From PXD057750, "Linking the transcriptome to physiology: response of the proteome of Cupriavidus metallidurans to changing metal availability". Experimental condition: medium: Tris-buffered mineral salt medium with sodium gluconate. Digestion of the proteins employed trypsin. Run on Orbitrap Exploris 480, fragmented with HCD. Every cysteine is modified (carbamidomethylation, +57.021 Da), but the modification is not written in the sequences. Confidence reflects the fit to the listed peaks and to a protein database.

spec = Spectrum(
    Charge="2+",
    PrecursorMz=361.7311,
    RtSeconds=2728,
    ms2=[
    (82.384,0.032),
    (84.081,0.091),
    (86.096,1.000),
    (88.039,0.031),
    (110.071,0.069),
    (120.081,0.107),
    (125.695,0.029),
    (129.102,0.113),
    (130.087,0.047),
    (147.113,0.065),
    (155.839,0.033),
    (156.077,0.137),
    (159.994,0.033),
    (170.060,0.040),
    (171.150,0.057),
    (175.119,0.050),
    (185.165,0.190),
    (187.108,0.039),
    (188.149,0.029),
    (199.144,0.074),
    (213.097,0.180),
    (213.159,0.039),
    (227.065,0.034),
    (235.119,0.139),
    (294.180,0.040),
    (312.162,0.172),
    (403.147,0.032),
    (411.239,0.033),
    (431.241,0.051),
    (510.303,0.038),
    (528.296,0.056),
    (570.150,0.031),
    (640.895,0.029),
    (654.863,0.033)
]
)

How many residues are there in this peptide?
7 residues.

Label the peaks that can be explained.
m/z 156.077: y1 +H
m/z 213.097: y2 +G
m/z 312.162: y3 +V
m/z 411.239: y4 +V
m/z 510.303: y5 +V
m/z 213.159: b2 +LV
m/z 185.165: a2
m/z 171.150: int(VV-CO)
m/z 199.144: int(VV)
m/z 86.096: L/I immonium
m/z 110.071: H immonium

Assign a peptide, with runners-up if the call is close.
LVVVVGH
Estimated probability: 0.98

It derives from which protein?
Bifunctional protein GlmU (glmU, Q1LS04), residues 46 to 52.

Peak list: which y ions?
y1, y2, y3, y4 and y5.

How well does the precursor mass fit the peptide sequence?
Theoretical m/z = 361.7316, thus error = -1.4 ppm.